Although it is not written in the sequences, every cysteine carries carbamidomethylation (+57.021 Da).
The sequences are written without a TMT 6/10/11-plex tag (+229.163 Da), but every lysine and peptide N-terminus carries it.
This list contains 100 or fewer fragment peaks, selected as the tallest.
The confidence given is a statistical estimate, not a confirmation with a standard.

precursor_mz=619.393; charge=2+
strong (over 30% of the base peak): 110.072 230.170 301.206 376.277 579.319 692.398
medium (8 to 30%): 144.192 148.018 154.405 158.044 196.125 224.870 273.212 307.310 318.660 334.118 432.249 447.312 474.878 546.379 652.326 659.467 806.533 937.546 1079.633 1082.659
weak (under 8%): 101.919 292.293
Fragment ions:
376.28 → y1 +K
447.31 → y2 +A
546.38 → y3 +V
659.47 → y4 +L
806.53 → y5 +F
301.21 → b1 +A
432.25 → b2 +M
579.32 → b3 +F
692.40 → b4 +L
273.21 → a1
230.17 → whole tag
Leading candidate: AMFLVAK 0.99
Modifications: only the fixed ones
Calculated mass: 1236.7670 Da
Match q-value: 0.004
Organism: Homo sapiens
Neutral mass: 1236.771 Da

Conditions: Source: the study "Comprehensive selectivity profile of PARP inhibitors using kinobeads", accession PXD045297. Species of origin: Homo sapiens. The sample: material: lysate mix of HEK293, K-562, HepG2 cells and placenta; method: kinobeads pull-down, TMT labelled. Proteolytic enzyme: trypsin.